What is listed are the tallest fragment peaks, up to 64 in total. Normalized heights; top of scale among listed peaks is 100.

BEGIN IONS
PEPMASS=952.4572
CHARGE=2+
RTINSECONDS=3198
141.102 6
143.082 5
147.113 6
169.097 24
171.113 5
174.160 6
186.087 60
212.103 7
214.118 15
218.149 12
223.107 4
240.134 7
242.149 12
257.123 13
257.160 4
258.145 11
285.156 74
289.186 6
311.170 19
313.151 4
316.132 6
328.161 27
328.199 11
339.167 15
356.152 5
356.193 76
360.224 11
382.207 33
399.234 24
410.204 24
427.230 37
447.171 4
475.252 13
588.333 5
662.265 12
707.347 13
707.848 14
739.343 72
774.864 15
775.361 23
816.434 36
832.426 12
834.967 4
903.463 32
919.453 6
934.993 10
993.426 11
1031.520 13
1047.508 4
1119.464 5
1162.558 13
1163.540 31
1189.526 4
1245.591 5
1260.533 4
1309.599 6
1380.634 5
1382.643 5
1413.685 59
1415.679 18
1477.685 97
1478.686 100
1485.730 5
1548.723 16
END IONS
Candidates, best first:
#1 ANVAAPAM[Oxidation]MQSPMLDAAAK - fairly confident, 95%
PTMs: oxidation on M8
Molecular formula: C79H134N22O26S3
Precursor error: -0.2 ppm
Share of listed intensity explained: 82%
Backbone bonds with an ion: 16 of 18
Protein: Allergen V5/Tpx-1 family protein (Pden_2580, A1B573)
Explained peaks: internal AP-CO = 141.102, internal AA = 143.082, y1 = 147.113, internal AP = 169.097, internal VA = 171.113, b2 = 186.087, internal NV = 214.118, y2 = 218.149, internal AAP = 240.134, internal VAA = 242.149, a3 = 257.160, b3 = 285.156, y3 = 289.186, internal AAPA = 311.170, internal QSP = 313.151, internal PAM[Oxidation] = 316.132, a4 = 328.199, b4-NH3 = 339.167, b4 = 356.193, y4 = 360.224, a5 = 399.234, b5-NH3 = 410.204, b5 = 427.230, internal PAM[Oxidation]M = 447.171, y5 = 475.252, y6 = 588.333, internal PAM[Oxidation]MQS = 662.265, y14-CH4SO++ = 707.347, y14-CH4SO++ 13C = 707.848, y14++ = 739.343, y15++ = 774.864, y15++ 13C = 775.361, y8 = 816.434, y9 = 903.463, y10 = 1031.520, y11 = 1162.558, y12-CH4SO = 1245.591, y12 = 1309.599, y13 = 1380.634, y14-CH4SO = 1413.685, y14 = 1477.685, y14 13C = 1478.686, y15 = 1548.723

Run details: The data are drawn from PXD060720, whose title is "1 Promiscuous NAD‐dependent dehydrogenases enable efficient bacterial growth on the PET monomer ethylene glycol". The sample is from Paracoccus denitrificans SD1. Protease for the digest: trypsin. The fragmentation method was HCD, and the measurements were made on Orbitrap Exploris 480.